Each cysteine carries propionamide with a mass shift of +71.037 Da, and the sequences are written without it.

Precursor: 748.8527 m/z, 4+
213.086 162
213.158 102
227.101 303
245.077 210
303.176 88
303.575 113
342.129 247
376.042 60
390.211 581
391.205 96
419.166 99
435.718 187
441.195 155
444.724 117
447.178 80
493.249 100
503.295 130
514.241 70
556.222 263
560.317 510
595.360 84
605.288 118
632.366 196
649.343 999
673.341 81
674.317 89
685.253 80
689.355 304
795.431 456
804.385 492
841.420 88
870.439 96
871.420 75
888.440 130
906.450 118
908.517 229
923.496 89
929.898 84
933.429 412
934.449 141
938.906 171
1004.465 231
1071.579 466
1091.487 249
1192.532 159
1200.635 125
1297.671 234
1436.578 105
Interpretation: VLDNYLTSPLPDEVDETSAEDEGISQR (99%)
Mods: none; Chemical formula: C126H198N32O52; Calculated monoisotopic mass: 2991.3833 Da; Measured neutral mass: 2991.382 Da; Order taken from the database: V1-L2, D3-Y5, L6-S8, P9-L10, P11-E16, Q26-R27
What each peak is: y2 (303.176), y3 (390.211), y4 (503.295), y5 (560.317), y6 (689.355), y7 (804.385), y8 (933.429), y9 (1004.465), y10 (1091.487), y11 (1192.532), y17++ (938.906), b2 (213.158), b5 (605.288), b8 (906.450), y17-H2O++ (929.898), b8-H2O (888.440), PDE internal (342.129), PDEV internal (441.195), PDEVD internal (556.222)
Apparently also in the isolation window: SLPEYLYSSGLLR [z=2] - y7 (795.431), y8 (908.517), y9 (1071.579), y11 (1297.671)

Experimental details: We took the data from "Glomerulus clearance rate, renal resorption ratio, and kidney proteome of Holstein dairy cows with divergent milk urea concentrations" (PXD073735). Organism of origin: Bos taurus. The sample: strain: German Holstein; material: kidney cortex and medulla; medium: total mixed ration, 15% crude protein. Cleaved with trypsin. Analysis was carried out on Q Exactive HF.